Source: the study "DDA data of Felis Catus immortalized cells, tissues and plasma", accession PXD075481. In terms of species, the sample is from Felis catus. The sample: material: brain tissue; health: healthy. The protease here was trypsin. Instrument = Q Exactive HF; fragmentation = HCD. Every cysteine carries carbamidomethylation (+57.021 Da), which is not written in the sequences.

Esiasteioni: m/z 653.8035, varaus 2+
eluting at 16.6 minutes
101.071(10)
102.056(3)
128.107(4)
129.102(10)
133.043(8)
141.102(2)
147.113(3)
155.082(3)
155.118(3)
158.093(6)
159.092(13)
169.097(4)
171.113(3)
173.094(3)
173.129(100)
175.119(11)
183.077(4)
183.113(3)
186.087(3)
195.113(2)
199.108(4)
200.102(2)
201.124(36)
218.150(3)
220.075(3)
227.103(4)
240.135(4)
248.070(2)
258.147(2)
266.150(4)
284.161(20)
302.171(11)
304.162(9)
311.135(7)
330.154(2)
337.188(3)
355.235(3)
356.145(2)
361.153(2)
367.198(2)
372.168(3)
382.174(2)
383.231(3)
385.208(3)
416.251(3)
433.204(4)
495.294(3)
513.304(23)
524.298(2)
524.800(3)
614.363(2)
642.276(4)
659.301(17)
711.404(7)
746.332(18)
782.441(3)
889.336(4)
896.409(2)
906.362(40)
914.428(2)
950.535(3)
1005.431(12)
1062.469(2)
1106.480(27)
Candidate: TVTVCSPEEER [99%]
Modifications: only the fixed ones | Theoretical neutral mass: 1305.5871 Da | Precursor error: +4.1 ppm | Share of listed intensity explained: 69% | Bonds covered: 8 of 10 | Source protein: SBF1/SBF2 domain-containing protein (KIAA0513, A0ABI7WIA7) | Position in protein: 274-284 | Organism: Felis catus | Neutral mass: 1305.592 Da | Residues the ladder does not order: T1-V2, P7-E8
Peak identities:
E immonium 102.056
C(cam) immonium 133.043
y1-17 158.093
a2 173.129
y1 175.119
b2-18 183.113
internal-PE-28 199.108
b2 201.124
internal-CS-28 220.075
internal-PE 227.103
internal-CS 248.070
b3-18 284.161
b3 302.171
y2 304.162
y5^2 330.154
internal-PEE 356.145
internal-TVC 361.153
b4-18 383.231
y3 433.204
y5-17 642.276
y5 659.301
y6 746.332
y7-17 889.336
y7 906.362
y8 1005.431
y9 1106.480
Probably mixed in: EAQAEKQEPPAAPTPPTAK [z=3] - y1 147.113, y2 218.150, y4 416.251, y5 513.304, y7 711.404, y8 782.441, b8 914.428, y10 950.535